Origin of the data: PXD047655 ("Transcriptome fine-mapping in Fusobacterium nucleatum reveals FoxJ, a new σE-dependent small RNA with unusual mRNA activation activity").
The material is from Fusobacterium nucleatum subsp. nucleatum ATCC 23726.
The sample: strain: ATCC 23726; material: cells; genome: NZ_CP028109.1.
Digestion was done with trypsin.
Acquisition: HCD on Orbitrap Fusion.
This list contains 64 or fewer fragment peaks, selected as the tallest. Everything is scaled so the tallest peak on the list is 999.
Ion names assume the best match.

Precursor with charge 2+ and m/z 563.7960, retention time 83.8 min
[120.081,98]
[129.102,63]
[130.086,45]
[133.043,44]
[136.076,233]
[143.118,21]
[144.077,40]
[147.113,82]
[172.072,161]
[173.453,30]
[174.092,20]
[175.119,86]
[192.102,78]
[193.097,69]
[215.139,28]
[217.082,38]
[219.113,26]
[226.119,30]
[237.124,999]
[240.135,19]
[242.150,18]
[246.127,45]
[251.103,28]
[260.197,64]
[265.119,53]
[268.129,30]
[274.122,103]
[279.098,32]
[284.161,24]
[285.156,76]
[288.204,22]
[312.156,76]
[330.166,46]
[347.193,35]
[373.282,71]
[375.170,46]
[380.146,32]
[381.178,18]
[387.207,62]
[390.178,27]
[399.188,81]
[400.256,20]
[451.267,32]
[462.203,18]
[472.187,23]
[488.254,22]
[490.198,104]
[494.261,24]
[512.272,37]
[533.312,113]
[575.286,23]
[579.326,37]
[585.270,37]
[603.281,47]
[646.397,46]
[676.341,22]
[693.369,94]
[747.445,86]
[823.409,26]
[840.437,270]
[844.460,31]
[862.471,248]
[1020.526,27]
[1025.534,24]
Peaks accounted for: 129.102: y1-H2O | 130.086: y1-NH3 | 133.043: imm C(cam) | 136.076: imm Y | 147.113: y1 | 215.139: int(TL) | 217.082: int(DT) | 237.124: a2 | 246.127: int(LC(cam)-CO) | 251.103: int(YD-CO) | 260.197: y2 | 265.119: b2 | 274.122: int(LC(cam)) | 279.098: int(YD) | 312.156: int(DTL-H2O) | 330.166: int(DTL) | 373.282: y3 | 375.170: int(TLC(cam)) | 380.146: b3 | 387.207: int(LC(cam)L) | 488.254: int(TLC(cam)L) | 490.198: int(DTLC(cam)) | 533.312: y4 | 646.397: y5 | 747.445: y6 | 844.460: y7-H2O | 862.471: y7 | 1025.534: y8
Proposed peptides:
- TYDTLC(cam)LLK (confidence 99%)
Mods: carbamidomethylation on C6
Theoretical neutral mass: 1125.5740 Da
Mass error: +3.1 ppm
Explained intensity: 62%
Bonds covered: 8 of 8
Taxon: Fusobacterium nucleatum
Observed mass: 1125.577 Da
Probably co-isolated: NGIFNQYLR/2 at m/z 562.79, with 172.072: b2 | 175.119: y1 | 285.156: b3 | 288.204: y2 | 451.267: y3 | 579.326: y4 | 693.369: y5 | 840.437: y6